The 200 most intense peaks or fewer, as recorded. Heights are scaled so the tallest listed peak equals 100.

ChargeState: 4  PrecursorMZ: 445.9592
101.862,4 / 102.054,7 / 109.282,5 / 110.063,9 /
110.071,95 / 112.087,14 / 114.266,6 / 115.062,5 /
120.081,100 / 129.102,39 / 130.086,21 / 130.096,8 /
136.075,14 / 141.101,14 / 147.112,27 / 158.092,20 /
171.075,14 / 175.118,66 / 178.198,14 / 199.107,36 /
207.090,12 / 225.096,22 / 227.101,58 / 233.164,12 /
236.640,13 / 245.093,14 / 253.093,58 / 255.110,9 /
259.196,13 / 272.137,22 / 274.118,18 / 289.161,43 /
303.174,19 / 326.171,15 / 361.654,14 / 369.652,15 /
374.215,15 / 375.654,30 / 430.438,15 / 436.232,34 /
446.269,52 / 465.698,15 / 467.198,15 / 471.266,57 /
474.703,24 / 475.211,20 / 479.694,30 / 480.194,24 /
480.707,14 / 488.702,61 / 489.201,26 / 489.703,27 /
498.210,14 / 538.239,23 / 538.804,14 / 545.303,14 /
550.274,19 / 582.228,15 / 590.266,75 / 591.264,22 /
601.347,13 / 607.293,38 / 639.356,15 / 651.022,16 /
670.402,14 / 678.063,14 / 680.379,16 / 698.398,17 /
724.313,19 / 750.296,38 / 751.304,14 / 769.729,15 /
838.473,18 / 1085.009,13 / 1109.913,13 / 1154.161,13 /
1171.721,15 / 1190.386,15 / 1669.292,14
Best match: DHTC(cam)VHPEVVGNFNR
Reliability: secure
Other contenders: none
Monoisotopic mass: 1779.8111 Da | Backbone bonds with an ion: 9 of 14 | Observed mass: 1779.808 Da | Order not fixed by the main ion series: D1-H2, T3-H6, P7-E8
Fragment ions: 102.054 -> E immonium, 110.071 -> H immonium, 112.087 -> R-NH3 immonium, 120.081 -> F immonium, 158.092 -> y1-NH3, 175.118 -> y1, 199.107 -> internal-PE-CO, 225.096 -> a2, 227.101 -> internal-PE, 253.093 -> b2, 272.137 -> y2-NH3, 289.161 -> y2, 326.171 -> internal-PEV, 375.654 -> b6++, 436.232 -> y3, 479.694 -> b8-H2O++, 480.194 -> b8-H2O++ 13C, 488.702 -> b8++, 489.201 -> b8++ 13C, 489.703 -> b8++ 13C2, 498.210 -> internal-HTC(cam)V, 538.239 -> b9++, 550.274 -> y4, 590.266 -> y5-NH3, 607.293 -> y5, 750.296 -> b6, 751.304 -> b6 13C

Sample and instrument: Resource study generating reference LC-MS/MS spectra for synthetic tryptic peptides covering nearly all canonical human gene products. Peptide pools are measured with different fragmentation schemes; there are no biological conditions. Sample details: run type: standard. Fragmentation: HCD. Material: synthetic peptides.